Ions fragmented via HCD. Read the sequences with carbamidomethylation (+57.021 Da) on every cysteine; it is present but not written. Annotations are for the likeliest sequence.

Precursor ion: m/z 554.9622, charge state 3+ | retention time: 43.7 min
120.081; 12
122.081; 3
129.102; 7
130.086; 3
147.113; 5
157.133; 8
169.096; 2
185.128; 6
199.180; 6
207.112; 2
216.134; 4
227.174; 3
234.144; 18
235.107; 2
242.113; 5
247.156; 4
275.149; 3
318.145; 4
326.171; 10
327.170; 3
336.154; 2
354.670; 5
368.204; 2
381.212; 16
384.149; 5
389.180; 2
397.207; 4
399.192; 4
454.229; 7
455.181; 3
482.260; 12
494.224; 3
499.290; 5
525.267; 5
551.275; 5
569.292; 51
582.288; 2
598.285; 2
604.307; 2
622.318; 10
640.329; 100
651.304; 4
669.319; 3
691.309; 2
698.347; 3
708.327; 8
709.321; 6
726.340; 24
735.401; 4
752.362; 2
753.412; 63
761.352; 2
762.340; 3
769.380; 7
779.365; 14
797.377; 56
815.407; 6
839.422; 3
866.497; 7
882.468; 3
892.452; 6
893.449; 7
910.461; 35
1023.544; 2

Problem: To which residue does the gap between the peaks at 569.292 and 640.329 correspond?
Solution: Observed difference: 71.037. Matching residue: alanine (A). Residue mass: 71.037.

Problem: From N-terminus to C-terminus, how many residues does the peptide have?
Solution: The peptide has 17 residues.

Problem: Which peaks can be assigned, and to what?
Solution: y1 = 147.113, y2 = 234.144, y3 = 381.212, y4 = 482.260, y5 = 569.292, y6 = 640.329, y7 = 753.412, y8 = 866.497, b2 = 169.096, b4 = 397.207, b5 = 525.267, b6 = 582.288, b7 = 669.319, b8 = 726.340, b9 = 797.377, b10 = 910.461, b11 = 1023.544, y1-18 = 129.102, y1-17 = 130.086, y2-18 = 216.134, y5-18 = 551.275, y6-18 = 622.318, y7-18 = 735.401, y7-18^2 = 368.204, b7-18 = 651.304, b8-18 = 708.327, b9-18 = 779.365, b10-18 = 892.452, a8 = 698.347, a9 = 769.380, a10 = 882.468, int. AI-28 = 157.133, int. AI = 185.128, int. IL-28 = 199.180, int. FS-28 = 207.112, int. IL = 227.174, int. FS = 235.107, int. STF-18 = 318.145, int. PLD = 326.171, int. STF = 336.154, int. PLDQ = 454.229, int. PLDQGS = 598.285, immonium F = 120.081, b10-18+i = 893.449

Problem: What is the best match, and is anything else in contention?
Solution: APLDQGSGAILASTFSK
Probability: 99%

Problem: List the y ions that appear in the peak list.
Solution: y1, y2, y3, y4, y5, y6, y7 and y8.

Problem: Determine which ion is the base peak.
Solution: Assignment for m/z 640.329: y6, i.e. the last 6 residues (ASTFSK), charge 1+.

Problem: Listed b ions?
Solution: b2, b4, b5, b6, b7, b8, b9, b10 and b11.

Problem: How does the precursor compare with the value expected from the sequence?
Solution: Calculation gives m/z 554.9614, hence an error of +1.4 ppm.